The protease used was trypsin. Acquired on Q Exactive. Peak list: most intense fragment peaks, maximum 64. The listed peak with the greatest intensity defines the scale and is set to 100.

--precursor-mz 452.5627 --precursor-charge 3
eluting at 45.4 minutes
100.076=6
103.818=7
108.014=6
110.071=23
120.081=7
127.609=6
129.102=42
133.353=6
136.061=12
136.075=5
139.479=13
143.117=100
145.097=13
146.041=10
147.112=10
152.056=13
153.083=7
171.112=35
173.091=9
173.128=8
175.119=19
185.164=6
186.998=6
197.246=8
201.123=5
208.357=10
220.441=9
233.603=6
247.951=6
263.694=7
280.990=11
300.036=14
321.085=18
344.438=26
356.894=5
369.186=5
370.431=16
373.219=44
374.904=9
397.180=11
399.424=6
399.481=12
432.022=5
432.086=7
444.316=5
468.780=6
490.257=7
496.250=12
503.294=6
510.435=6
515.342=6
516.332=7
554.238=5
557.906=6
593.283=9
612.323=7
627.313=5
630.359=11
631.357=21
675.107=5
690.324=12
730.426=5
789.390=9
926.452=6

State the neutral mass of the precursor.
The m/z less the proton mass (1.00728), all multiplied by 3, is 1354.666 Da.

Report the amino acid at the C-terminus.
R, arginine.

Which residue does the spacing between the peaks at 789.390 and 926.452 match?
The difference is 137.062, which corresponds to histidine (H), residue mass 137.059.

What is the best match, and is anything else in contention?
AVASTHVVCDPTR
Certainty: 0.99

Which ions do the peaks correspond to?
175.119 y1+; 373.219 y3+; 690.324 y6+; 789.390 y7+; 926.452 y8+; 593.283 y11++; 171.112 b2+; 143.117 a2+; 397.180 ASTH internal; 110.071 Imm-H

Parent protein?
SsrA-binding protein (smpB, P0A834, Escherichia coli), residues 74 to 86.

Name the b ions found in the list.
b2.